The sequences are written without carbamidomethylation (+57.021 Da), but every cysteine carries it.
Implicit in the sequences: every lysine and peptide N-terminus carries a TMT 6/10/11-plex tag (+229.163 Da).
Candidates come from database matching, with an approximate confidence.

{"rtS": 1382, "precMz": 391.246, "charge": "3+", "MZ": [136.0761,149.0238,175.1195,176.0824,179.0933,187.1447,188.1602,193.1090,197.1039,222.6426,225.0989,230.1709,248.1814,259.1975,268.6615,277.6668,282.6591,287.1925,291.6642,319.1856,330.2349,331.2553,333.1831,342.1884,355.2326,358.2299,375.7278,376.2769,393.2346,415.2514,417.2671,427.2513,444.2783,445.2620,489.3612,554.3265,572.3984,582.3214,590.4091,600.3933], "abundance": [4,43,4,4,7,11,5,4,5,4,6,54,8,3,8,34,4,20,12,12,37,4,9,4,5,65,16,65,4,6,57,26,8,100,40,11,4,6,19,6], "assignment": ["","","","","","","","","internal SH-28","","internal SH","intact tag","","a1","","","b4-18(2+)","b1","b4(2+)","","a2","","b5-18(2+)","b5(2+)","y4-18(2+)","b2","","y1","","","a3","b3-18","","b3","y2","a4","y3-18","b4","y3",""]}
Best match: GASHTLK (firm)
Explained intensity: 74%
Bond coverage: 6 of 6
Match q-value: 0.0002
Neutral mass: 1170.716 Da
Order taken from the database: none

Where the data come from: Taxonomy: Mus musculus. Digestion was done with trypsin. For these measurements the instrument was Orbitrap Fusion Lumos.